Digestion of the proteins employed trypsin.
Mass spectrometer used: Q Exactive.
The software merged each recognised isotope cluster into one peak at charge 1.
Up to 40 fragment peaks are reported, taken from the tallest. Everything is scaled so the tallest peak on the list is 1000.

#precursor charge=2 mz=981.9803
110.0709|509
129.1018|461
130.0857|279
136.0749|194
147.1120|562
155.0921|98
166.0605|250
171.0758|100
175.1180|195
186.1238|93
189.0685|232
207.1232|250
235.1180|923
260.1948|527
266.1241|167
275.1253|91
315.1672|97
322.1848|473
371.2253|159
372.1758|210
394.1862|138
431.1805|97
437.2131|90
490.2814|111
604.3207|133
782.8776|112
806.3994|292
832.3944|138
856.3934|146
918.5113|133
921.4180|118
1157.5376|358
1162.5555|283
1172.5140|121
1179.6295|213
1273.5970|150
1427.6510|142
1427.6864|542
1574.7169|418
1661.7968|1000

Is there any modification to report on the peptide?
No, nothing to report.

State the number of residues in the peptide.
18 residues in total.

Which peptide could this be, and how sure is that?
1. GMIPHHQGAIDMANTELK (prob. 0.99)

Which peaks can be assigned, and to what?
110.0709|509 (imm(H))
129.1018|461 (y1-H2O)
130.0857|279 (y1-NH3)
136.0749|194 (?)
147.1120|562 (y1)
155.0921|98 (?)
166.0605|250 (?)
171.0758|100 (?)
175.1180|195 (?)
186.1238|93 (?)
189.0685|232 (b2)
207.1232|250 (int. PH-CO)
235.1180|923 (int. PH)
260.1948|527 (y2)
266.1241|167 (int. HQ)
275.1253|91 (int. HH)
315.1672|97 (?)
322.1848|473 (?)
371.2253|159 (y3-H2O)
372.1758|210 (int. PHH)
394.1862|138 (?)
431.1805|97 (?)
437.2131|90 (?)
490.2814|111 (y4)
604.3207|133 (y5)
782.8776|112 (y14++)
806.3994|292 (y7)
832.3944|138 (?)
856.3934|146 (?)
918.5113|133 (?)
921.4180|118 (y8)
1157.5376|358 (b11)
1162.5555|283 (y11)
1172.5140|121 (?)
1179.6295|213 (?)
1273.5970|150 (y12-NH3)
1427.6510|142 (?)
1427.6864|542 (y13)
1574.7169|418 (b15)
1661.7968|1000 (y15)

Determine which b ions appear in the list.
b2, b11 and b15.